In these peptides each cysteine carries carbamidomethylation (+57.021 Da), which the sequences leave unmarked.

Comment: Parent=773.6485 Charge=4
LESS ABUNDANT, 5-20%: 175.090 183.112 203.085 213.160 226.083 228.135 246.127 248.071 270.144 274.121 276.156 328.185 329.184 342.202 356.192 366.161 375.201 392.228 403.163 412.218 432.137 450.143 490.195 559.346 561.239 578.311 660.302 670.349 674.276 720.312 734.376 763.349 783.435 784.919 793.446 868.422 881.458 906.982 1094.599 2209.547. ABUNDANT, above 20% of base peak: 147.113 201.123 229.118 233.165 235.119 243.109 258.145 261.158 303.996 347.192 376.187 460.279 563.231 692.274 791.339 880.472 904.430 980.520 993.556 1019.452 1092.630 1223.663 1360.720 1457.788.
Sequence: MASCLEVLDLFLNQPHMVLSSFVLAEK - 99%
Modifications: only the fixed ones
Molecular formula: C139H223N33O40S3
Monoisotopic mass: 3090.5592 Da
Explained intensity: 89%
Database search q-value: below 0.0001
Taxon: Homo sapiens
Measured neutral mass: 3090.565 Da
Ion assignments: {"y1": 147.11, "a2": 175.09, "internal LS-18": 183.11, "internal LS": 201.12, "b2": 203.09, "internal VL": 213.16, "internal LN": 228.14, "internal EV": 229.12, "internal LF-28": 233.17, "internal PH": 235.12, "internal NQ": 243.11, "internal CL-28": 246.13, "internal SC": 248.07, "y2-18": 258.15, "internal LF": 261.16, "internal CL": 274.12, "y2": 276.16, "internal VLD": 328.19, "y3-18": 329.18, "internal LEV": 342.20, "y3": 347.19, "internal LNQ": 356.19, "internal PHM": 366.16, "internal FLN": 375.20, "internal DLF": 376.19, "internal CLE": 403.16, "b4-18": 432.14, "b4": 450.14, "y4": 460.28, "internal SCLE": 490.20, "y5": 559.35, "b5": 563.23, "internal PHMVL": 578.31, "b6-18": 674.28, "b6": 692.27, "a7": 763.35, "y14-17(2+)": 784.92, "b7": 791.34, "y7": 793.45, "y8": 880.47, "b8": 904.43, "y16(2+)": 906.98, "y17(2+)": 980.52, "y9": 993.56, "b9": 1019.45, "y10": 1092.63, "y11": 1223.66, "y12": 1360.72, "y13": 1457.79}

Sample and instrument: Species of origin: Homo sapiens. Recorded for this sample: material: primary meningeal cells; extract: tryptic digest, total proteome. The protease used was trypsin. Acquisition was done on Q Exactive HF.